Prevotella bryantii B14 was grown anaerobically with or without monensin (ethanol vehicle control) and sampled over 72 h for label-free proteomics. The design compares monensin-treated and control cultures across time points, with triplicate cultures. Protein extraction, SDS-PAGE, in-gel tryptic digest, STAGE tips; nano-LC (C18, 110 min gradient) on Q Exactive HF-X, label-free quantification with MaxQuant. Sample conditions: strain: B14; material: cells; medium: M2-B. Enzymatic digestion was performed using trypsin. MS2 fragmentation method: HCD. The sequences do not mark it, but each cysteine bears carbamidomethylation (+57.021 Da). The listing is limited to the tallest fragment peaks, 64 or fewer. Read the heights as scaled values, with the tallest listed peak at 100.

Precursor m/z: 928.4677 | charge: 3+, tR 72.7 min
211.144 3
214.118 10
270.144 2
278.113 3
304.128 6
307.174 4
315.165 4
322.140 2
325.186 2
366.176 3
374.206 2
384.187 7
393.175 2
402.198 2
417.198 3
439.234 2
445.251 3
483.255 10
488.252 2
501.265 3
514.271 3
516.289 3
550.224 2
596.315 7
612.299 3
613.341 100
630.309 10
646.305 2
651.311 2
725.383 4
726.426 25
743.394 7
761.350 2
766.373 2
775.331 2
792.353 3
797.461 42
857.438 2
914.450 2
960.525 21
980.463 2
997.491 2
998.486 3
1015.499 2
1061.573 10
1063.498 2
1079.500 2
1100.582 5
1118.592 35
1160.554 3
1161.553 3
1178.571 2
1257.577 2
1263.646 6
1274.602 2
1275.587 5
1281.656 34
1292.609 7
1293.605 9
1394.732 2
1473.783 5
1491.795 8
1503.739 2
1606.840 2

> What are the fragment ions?
y4 445.251
y5 +A 516.289
y6 +P 613.341
y6²⁺ 307.174
y7 +I 726.426
y8 +A 797.461
y9 +Y 960.525
y10 +T 1061.573
y11 +G 1118.592
y12 +Y 1281.656
y13 +I 1394.732
y14 +P 1491.795
b2 +NV 214.118
b3 +T 315.165
b4 +S 402.198
b5 +V 501.265
b6 +E 630.309
b7 +I 743.394
b8 +N 857.438
b9 +G 914.450
b10 +T 1015.499
b11 +Y 1178.571
b12 +N 1292.609
y6-NH3 596.315
y11-H2O 1100.582
y12-H2O 1263.646
y14-H2O 1473.783
b4-H2O 384.187
b5-H2O 483.255
b6-H2O 612.299
b7-H2O 725.383
b10-H2O 997.491
b10-NH3 998.486
b11-H2O 1160.554
b12-H2O 1274.602
b12-NH3 1275.587
a4 374.206
int(PI) 211.144
int(YN) 278.113
int(GTY-H2O) 304.128
int(GTY) 322.140
int(NPI) 325.186
int(GTYA) 393.175
int(TSVE) 417.198
int(YNPI) 488.252
b11-H2O 13C 1161.553
b12 13C 1293.605

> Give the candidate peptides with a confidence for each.
1) NVTSVEINGTYNPIYGTYAIPAGNVR (confidence 99%)